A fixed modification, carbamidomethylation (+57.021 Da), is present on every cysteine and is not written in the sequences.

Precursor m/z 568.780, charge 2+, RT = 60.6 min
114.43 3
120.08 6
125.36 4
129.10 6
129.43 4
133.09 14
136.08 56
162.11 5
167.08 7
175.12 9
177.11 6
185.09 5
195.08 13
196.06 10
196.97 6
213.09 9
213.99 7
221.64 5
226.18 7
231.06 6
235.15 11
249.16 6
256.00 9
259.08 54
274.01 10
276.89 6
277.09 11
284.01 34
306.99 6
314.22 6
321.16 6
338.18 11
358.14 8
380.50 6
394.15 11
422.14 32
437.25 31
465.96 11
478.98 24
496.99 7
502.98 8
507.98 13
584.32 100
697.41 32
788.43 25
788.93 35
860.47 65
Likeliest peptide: EM(ox)YLFVYR (99%)
Mods: oxidation on M2 | Elemental formula: C54H77N11O14S | Bond coverage: 6 of 7 | Observed mass: 1135.545 Da | Residues whose order the peaks leave open: E1-M2
What each peak is:
175.12  y1
338.18  y2
437.25  y3
584.32  y4
697.41  y5
860.47  y6
277.09  b2
321.16  y2-NH3
213.09  b2-CH4SO
259.08  b2-H2O
422.14  b3-H2O
120.08  immonium F
136.08  immonium Y

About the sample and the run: Sample species: Homo sapiens. Proteolysis was carried out with trypsin. How were the ions fragmented? By HCD.